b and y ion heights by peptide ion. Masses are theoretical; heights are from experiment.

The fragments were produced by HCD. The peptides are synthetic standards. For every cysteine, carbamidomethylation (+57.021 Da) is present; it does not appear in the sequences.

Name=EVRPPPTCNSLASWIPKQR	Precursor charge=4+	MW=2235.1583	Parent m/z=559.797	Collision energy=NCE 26
          mz          int          Ion
     650.362          999       y11^2+
     493.283          940        y8^2+
     528.325          783           y4
     730.377          705       y12^2+
     549.825          627        y9^2+
     593.341          411       y10^2+
     617.989          333       y16^3+
     780.901          294       y13^2+
     487.254          235       y12^3+
     385.219          215           b3
     829.428          215       y14^2+
     457.764          176        y7^2+
     670.023          176       y17^3+
     482.272          157           b4
     777.425          157           b7
     175.119          118           y1
     229.118          118           b2
     914.521          118           y7
     264.666           98        y4^2+
     290.166           98        b5^2+
     985.558           78           y8
//

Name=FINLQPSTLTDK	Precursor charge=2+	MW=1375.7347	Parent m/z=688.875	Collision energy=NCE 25
          mz          int          Ion
     761.404          999           y7
     375.203          400           b3
    1116.589          270          y10
     261.160          190           b2
     889.463          190           y8
     488.287          160           b4
     616.345          140           b5
    1002.547          110           y9
     363.187           40           y3
     558.798           40       y10^2+
     262.140           20           y2
     476.271           20           y4
     577.319           20           y5
     664.351           20           y6
     615.340           10       y11^2+
//

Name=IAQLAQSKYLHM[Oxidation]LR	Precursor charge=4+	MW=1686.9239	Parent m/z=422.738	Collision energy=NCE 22
          mz          int          Ion
     525.621          999       y13^3+
     688.379          575       y11^2+
     631.837          452       y10^2+
     501.942          370       y12^3+
     502.282          274        b9^2+
     185.128          233           b2
     459.255          219       y11^3+
     421.561          123       y10^3+
     532.289          123        y8^2+
     596.319          123        y9^2+
     313.187          110           b3
     572.297           68           y4
     435.238           41           y3
     286.652           27        y4^2+
     424.726           27        y6^2+
     848.445           27           y6
     288.203           14           y2
     397.882           14        y9^3+
     488.773           14        y7^2+
     685.381           14           y5
//

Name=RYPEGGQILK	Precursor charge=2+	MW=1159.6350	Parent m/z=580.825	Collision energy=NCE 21
          mz          int          Ion
     901.453          999           b8
    1014.537          929           b9
     147.113          639           y1
     260.197          579           y2
     788.369          529           b7
     451.230          500        b8^2+
     507.772          320        b9^2+
     615.382          300           y6
     546.267          260           b4
     394.688          230        b7^2+
    1004.541          190           y9
     320.172          150           b2
     841.478          140           y8
     373.281           70           y3
//

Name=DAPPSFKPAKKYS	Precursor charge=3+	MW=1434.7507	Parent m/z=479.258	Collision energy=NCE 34
          mz          int          Ion
     576.824          999       y10^2+
     625.351          685       y11^2+
     187.071          333           b2
     347.200          315        y6^2+
     693.393          185           y6
     269.113          167           y2
     397.208          148           y3
     528.298          130        y9^2+
     411.248           92        y7^2+
     106.050           74           y1
     525.303           74           y4
     284.124           37           b3
     484.782           37        y8^2+
     596.340           37           y5
     821.488           19           y7
    1055.588           19           y9
    1152.641           19          y10
//

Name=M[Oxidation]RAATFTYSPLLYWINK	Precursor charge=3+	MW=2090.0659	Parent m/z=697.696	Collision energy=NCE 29
          mz          int          Ion
    1046.603          999           y8
     523.805          699        y8^2+
     795.382          699           b7
     723.382          579           y5
     836.466          509           y6
    1045.477          480           b9
     560.319          380           y4
     694.334          380           b6
    1133.635          380           y9
     261.156          320           y2
     958.445          320           b8
     949.551          230           y7
     398.195          200        b7^2+
     374.240          180           y3
     523.242          180        b9^2+
     547.266          150           b5
     567.321          150        y9^2+
     147.113          110           y1
    1296.699           80          y10
     479.726           70        b8^2+
    1255.614           60          b11
     446.218           50           b4
     628.311           50       b11^2+
     571.769           40       b10^2+
//